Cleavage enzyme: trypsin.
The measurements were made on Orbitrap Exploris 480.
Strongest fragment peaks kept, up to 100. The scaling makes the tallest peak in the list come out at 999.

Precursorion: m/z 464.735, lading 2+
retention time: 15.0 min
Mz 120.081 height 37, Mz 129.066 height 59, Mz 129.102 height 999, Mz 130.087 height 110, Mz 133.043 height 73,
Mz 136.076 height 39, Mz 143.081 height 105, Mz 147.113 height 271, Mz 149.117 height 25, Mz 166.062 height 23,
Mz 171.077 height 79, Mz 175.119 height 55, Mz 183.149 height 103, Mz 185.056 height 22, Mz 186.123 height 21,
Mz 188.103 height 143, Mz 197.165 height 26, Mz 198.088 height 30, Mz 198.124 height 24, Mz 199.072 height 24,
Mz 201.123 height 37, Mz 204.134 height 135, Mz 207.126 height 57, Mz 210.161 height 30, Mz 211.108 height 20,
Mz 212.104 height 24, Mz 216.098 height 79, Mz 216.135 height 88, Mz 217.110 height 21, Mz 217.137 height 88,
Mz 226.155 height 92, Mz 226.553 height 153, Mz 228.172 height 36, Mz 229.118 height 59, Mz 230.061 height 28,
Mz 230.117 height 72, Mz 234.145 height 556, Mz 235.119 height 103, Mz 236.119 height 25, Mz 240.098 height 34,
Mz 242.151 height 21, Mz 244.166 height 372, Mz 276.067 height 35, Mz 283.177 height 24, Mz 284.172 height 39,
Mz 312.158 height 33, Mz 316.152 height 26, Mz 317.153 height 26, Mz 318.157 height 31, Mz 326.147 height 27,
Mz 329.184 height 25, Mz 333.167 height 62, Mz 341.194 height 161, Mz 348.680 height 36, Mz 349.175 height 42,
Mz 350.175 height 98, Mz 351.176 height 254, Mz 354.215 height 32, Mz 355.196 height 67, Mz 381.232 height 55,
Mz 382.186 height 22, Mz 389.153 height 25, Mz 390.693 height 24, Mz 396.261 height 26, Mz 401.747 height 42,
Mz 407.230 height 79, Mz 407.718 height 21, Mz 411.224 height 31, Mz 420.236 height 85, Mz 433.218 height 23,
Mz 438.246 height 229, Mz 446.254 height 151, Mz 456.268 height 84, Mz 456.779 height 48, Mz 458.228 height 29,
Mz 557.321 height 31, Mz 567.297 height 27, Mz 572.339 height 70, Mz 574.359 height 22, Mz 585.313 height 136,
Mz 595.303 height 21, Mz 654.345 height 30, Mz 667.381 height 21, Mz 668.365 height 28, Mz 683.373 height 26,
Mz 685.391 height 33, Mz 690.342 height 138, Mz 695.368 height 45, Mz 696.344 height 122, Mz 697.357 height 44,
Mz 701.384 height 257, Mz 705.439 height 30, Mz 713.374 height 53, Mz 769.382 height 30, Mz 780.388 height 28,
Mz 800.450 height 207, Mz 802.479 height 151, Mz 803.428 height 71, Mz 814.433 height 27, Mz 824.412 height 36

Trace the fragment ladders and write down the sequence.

Neutral mass 927.455 Da (precursor m/z 464.735, 2+).

y ions: C-terminus first, starting mass water plus a proton (19.018):
y1 147.113: +128.095 = K
y2 204.134: +57.021 = G
y3 341.194: +137.060 = H
y4 438.246: +97.052 = P
y5 585.313: +147.067 = F
y6 713.374: +128.061 = Q
The whole peptide (MH+) lies 215.09 above the last y ion, matching a gap that fits N + T, or Q + S (order open)

The steps fix <215.09>QFPHGK, where a mass stands for residues that they leave open.

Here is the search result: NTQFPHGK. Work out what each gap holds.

NT accounts for the 215.09 gap (calc. 215.091).
Peptide mass: 927.456 Da (calculated).

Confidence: 0.99
Fragment ions: 120.081 F immonium, 129.102 y1-H2O, 130.087 y1-NH3, 147.113 y1, 186.123 y2-H2O, 188.103 a2, 198.088 b2-H2O, 199.072 b2-NH3, 204.134 y2, 216.098 b2, 326.147 b3-H2O, 341.194 y3, 348.680 y6-NH3^2, 382.186 int FPH, 407.718 y7^2, 420.236 y4-H2O, 438.246 y4, 585.313 y5, 696.344 y6-NH3, 713.374 y6
Apparently also in the isolation window: KVESIQPK (2+, m/z 464.78): 228.172 b2, 244.166 y2, 572.339 y5, 685.391 b6, 701.384 y6, 800.450 y7